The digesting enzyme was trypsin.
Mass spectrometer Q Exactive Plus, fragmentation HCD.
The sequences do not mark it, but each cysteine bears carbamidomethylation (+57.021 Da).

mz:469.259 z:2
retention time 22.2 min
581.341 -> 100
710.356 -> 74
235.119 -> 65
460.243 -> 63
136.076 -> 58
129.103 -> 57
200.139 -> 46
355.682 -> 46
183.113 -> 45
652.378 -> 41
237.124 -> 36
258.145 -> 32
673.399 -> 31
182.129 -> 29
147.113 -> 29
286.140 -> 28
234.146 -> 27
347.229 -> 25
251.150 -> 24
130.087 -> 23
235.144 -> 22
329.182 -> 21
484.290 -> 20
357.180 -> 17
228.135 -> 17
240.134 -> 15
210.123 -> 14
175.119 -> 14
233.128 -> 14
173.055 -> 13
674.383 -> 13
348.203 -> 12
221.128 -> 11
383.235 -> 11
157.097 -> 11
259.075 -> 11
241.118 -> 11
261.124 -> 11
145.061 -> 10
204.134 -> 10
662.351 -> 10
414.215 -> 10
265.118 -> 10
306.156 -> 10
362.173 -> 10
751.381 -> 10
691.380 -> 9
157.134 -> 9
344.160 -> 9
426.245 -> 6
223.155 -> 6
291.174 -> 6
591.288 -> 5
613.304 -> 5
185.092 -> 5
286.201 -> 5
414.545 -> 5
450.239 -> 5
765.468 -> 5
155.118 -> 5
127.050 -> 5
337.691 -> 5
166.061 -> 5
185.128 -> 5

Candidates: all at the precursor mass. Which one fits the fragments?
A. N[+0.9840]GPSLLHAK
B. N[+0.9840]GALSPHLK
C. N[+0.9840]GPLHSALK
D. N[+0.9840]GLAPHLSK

Option D. Matched b and y ions by option: 4 for A, 7 for B, 4 for C and 13 for D.

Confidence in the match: 98%
Assignments: y1 at 147.113; y2 at 234.146; y3 at 347.229; y4 at 484.290; y5 at 581.341; y5++ at 291.174; y6 at 652.378; y7 at 765.468; y7++ at 383.235; b2 at 173.055; b3 at 286.140; b4 at 357.180; b6 at 591.288; y1-H2O at 129.103; y1-NH3 at 130.087; a2 at 145.061; a3 at 258.145; a4 at 329.182; int. APH at 306.156; int. PHL at 348.203